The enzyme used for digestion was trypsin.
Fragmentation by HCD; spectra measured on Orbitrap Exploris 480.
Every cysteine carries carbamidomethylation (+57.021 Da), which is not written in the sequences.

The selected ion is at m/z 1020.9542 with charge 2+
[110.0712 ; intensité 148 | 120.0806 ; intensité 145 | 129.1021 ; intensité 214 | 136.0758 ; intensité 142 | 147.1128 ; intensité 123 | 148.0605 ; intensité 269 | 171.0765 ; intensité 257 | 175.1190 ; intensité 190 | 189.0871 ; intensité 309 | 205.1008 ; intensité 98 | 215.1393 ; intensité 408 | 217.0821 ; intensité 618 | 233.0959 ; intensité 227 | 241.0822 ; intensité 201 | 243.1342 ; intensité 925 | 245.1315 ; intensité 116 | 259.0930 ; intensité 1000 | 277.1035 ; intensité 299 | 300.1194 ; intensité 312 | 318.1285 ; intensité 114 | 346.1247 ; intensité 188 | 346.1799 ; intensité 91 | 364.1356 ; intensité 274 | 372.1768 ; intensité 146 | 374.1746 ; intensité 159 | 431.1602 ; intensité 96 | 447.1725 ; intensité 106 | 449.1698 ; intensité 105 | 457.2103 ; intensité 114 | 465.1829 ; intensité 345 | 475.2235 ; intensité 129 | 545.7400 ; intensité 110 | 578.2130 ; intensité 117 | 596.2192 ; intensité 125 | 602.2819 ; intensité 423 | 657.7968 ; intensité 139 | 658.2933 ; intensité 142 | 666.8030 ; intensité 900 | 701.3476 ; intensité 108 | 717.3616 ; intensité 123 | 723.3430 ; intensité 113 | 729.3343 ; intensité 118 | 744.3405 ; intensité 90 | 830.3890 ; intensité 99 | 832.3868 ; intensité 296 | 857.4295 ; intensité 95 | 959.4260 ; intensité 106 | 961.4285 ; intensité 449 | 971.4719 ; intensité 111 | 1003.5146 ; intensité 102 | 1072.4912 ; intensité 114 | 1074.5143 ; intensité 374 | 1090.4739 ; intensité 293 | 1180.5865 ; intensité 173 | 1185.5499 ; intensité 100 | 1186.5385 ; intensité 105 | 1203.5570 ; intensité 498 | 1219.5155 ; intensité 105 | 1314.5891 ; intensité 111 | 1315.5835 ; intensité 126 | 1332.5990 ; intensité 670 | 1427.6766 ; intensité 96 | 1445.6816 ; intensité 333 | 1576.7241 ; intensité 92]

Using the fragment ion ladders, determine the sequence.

At charge 2+, a precursor m/z of 1020.9542 gives a neutral mass of 2039.894 Da.

With water plus a proton (19.018) as the starting point, the y ladder from the C-terminus reads:
y1 148.0605: +129.0427 = E
y2 277.1035: +129.0430 = E
y3 364.1356: +87.0321 = S
y4 465.1829: +101.0473 = T
y5 596.2192: +131.0363 = M
What remains between the final y ion and the whole peptide (MH+)? 1444.68 = an open gap

b ions, from the N-terminus, starting at a proton (1.007):
b2 243.1342: +242.1269 = possibly E + L/I, or K + N
b3 374.1746: +131.0404 = M
b4 475.2235: +101.0489 = T
b6 717.3616: +242.1381 = possibly E + L/I, or K + N
b7 832.3868: +115.0252 = D
b8 961.4285: +129.0417 = E
b9 1074.5143: +113.0858 = L/I
b10 1203.5570: +129.0427 = E
b11 1332.5990: +129.0420 = E
b12 1445.6816: +113.0826 = L/I
b13 1576.7241: +131.0425 = M

Sequence with mass gaps: [242.1269]MT[242.1381]DELEELMTSEE. Read L as L or I.

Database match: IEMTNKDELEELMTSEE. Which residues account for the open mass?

The gap of 242.1269 is IE, calculated 242.127.
The gap of 242.1381 is NK, calculated 242.138.
The peptide's calculated mass is 2039.892 Da.

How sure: 99%
What each peak is:
y1	148.06
y2	277.10
y3	364.14
y4	465.18
y5	596.22
b2	243.13
b3	374.17
b4	475.22
b6	717.36
b7	832.39
b8	961.43
b9	1074.51
b10	1203.56
b10++	602.28
b11	1332.60
b11++	666.80
b12	1445.68
b12++	723.34
b13	1576.72
y2-H2O	259.09
y3-H2O	346.12
y4-H2O	447.17
y5-H2O	578.21
b4-H2O	457.21
b10-H2O	1185.55
b10-NH3	1186.54
b11-H2O	1314.59
b11-NH3	1315.58
b11-H2O++	657.80
b11-NH3++	658.29
b12-H2O	1427.68
b14-H2O++	830.39
a2	215.14
a3	346.18
int. TS-H2O	171.08
int. TS	189.09
int. MT-CO	205.10
int. SE	217.08
int. MT	233.10
int. LM	245.13
int. TSE-H2O	300.12
int. TSE	318.13
int. ELE	372.18
int. MTSE	449.17